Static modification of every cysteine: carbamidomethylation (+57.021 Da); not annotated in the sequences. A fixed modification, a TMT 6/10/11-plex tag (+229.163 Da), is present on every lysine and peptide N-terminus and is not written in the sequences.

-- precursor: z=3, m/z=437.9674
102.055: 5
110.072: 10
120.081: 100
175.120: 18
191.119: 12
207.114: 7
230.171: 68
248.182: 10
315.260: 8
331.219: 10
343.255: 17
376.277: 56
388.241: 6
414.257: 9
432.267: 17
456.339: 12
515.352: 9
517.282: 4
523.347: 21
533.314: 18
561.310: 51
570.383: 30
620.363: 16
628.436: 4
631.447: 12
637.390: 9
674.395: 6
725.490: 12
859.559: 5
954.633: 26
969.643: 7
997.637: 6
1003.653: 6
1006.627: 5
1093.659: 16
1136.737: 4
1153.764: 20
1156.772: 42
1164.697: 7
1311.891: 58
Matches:
- ILNPLRK [45%]
- LINPLRK [45%]
I/L variants: identical fragment masses.
Peak annotations for the first candidate: 376.277 y1; 969.643 y6; 343.255 b1; 456.339 b2; 570.383 b3; 515.352 y2-NH3; 628.436 y3-NH3; 725.490 y4-NH3; 315.260 a1; 1311.891 prec; 230.171 cleaved tag

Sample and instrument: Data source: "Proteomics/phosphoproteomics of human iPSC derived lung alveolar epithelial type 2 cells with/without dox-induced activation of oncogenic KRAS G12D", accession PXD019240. Origin (species): Homo sapiens. Conditions of this sample: strain: iPSC line with NKX2-1 GFP and SFTPC tdTomato reporters; material: iPSC-derived alveolar epithelial type 2 cells; genotype: doxycycline-inducible KRAS G12D in AAVS1; extract: whole proteome; tmt mix: doxycycline vs vehicle. Digestion enzyme: trypsin. Instrument | Q Exactive HF-X. Where isotope peaks gave a fragment's charge, it was converted to its singly charged m/z.